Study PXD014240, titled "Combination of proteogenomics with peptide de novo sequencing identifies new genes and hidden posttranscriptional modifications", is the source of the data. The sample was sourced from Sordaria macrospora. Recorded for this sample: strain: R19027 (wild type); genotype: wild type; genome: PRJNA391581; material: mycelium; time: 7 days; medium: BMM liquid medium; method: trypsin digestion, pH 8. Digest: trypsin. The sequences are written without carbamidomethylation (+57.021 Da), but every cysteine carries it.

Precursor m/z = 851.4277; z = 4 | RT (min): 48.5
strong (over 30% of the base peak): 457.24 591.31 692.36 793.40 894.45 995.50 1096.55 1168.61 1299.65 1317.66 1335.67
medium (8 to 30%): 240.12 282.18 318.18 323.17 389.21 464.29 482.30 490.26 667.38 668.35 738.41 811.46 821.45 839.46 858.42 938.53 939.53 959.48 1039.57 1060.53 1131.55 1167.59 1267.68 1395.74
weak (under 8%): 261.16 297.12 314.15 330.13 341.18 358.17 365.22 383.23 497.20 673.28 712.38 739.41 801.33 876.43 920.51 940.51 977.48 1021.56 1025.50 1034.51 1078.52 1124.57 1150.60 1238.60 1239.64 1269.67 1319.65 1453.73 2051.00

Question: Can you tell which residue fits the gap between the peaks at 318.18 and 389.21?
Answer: Observed difference: 71.03. Matching residue: alanine (A). Residue mass: 71.04.

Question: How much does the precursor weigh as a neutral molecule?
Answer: 3401.682 Da; that is (m/z − 1.00728) times 4.

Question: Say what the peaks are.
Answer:
  261.16 y3+
  318.18 y4+
  389.21 y5+
  490.26 y6+
  591.31 y7+
  692.36 y8+
  793.40 y9+
  894.45 y10+
  995.50 y11+
  1096.55 y12+
  1167.59 y13+
  1335.67 y15+
  358.17 b4+
  457.24 b5+
  667.38 b7+
  738.41 b8+
  839.46 b9+
  938.53 b10+
  1039.57 b11+
  1168.61 b12+
  1267.68 b13+
  1395.74 b14+
  1034.51 b21++
  977.48 y11-H2O+
  1317.66 y15-H2O+
  821.45 b9-H2O+
  920.51 b10-H2O+
  1021.56 b11-H2O+
  1150.60 b12-H2O+
  2051.00 b21-NH3+
  1025.50 b21-H2O++
  811.46 a9+
  282.18 internal PIA
  314.15 internal QGQ
  330.13 internal AEE
  341.18 internal PAAT
  383.23 internal PIAT

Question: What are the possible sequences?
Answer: GKGDVPIATVTEVQGQAEESAPAATTTTTTTAGGGK (confident)

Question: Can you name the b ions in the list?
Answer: b4, b5, b7, b8, b9, b10, b11, b12, b13, b14 and b21.